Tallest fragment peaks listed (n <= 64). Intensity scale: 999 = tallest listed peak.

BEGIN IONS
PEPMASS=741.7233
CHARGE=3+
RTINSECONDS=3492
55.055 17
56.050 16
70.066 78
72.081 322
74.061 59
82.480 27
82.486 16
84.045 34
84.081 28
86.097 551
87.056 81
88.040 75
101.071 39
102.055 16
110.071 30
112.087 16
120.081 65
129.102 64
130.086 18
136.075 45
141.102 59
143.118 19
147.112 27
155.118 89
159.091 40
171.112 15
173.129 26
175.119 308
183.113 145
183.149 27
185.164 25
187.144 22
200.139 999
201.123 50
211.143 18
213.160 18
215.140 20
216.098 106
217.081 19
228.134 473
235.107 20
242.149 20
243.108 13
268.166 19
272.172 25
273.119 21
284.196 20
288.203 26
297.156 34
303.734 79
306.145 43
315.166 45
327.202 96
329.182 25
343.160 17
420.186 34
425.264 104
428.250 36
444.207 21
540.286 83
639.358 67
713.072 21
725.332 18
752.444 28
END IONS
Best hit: NIVTNLDTTNQAWLVDHIR
Conf.: 99%
Competing matches: none close
Elemental formula: C97H155N29O31 | Calculated monoisotopic mass: 2222.1444 Da | Bonds covered: 9 of 18 | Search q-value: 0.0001 | Order not fixed by the main ion series: N1-I2, N5-W13
Peak assignments: 175.119: y1+ | 288.203: y2+ | 425.264: y3+ | 540.286: y4+ | 639.358: y5+ | 752.444: y6+ | 228.134: b2+ | 327.202: b3+ | 428.250: b4+ | 87.056: a1+ | 200.139: a2+ | 173.129: int. VT-CO | 183.113: int. VT-H2O | 185.164: int. IV-CO | 201.123: int. VT | 213.160: int. IV | 216.098: int. TN | 217.081: int. DT | 243.108: int. NQ | 297.156: int. VTN-H2O | 315.166: int. VTN | 329.182: int. TNL | 343.160: int. NLD | 444.207: int. TNLD | 72.081: imm(V) | 74.061: imm(T) | 84.045: imm(Q-NH3) | 86.097: imm(L/I) | 88.040: imm(D) | 101.071: imm(Q) | 110.071: imm(H) | 112.087: imm(R-NH3) | 159.091: imm(W)

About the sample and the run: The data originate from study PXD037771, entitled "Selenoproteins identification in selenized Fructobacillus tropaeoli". Species sampled: Fructobacillus tropaeoli. The sample: strain: CRL 2034; material: cell-free extract; medium: MRSf; time: 24 h growth; extract: size-exclusion chromatography selenium peak fraction, trypsin digest. Peptides were generated by digestion with trypsin. Fragmentation by HCD; spectra measured on Q Exactive HF.